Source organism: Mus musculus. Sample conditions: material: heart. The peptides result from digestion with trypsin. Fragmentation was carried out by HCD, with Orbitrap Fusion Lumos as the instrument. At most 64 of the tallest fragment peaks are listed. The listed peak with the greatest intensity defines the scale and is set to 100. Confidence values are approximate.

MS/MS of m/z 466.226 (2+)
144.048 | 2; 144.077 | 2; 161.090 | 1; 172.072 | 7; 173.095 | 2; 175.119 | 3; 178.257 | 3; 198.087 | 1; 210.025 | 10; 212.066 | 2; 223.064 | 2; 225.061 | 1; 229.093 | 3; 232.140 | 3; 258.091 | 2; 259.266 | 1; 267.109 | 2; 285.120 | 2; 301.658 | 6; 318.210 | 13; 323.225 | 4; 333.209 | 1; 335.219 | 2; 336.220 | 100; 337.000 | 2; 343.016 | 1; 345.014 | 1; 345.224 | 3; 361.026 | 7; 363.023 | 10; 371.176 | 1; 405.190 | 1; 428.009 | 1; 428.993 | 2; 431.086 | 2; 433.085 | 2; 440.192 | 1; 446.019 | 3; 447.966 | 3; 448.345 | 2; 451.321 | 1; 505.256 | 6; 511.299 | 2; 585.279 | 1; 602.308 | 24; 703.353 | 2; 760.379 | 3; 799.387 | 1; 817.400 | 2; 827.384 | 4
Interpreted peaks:
175.119 → y1 +R
232.140 → y2 +G
345.224 → y3 +L
505.256 → y4 +C(cam)
602.308 → y5 +P
301.658 → y5++
703.353 → y6 +T
760.379 → y7 +G
817.400 → y8 +G
172.072 → b2 +NG
229.093 → b3 +G
585.279 → y5-NH3
799.387 → y8-H2O
212.066 → b3-NH3
144.077 → a2
371.176 → int. PC(cam)L
Interpretation: NGGTPC(cam)LGR [high]
Chemical formula: C36H62N14O13S | Theoretical neutral mass: 930.4341 Da | Explained intensity: 26% | Backbone bonds with an ion: 8 of 8 | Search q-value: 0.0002 | Protein match: Complement component C8 alpha chain (C8a, Q8K182) | Protein's organism: Mus musculus | Order taken from the database: none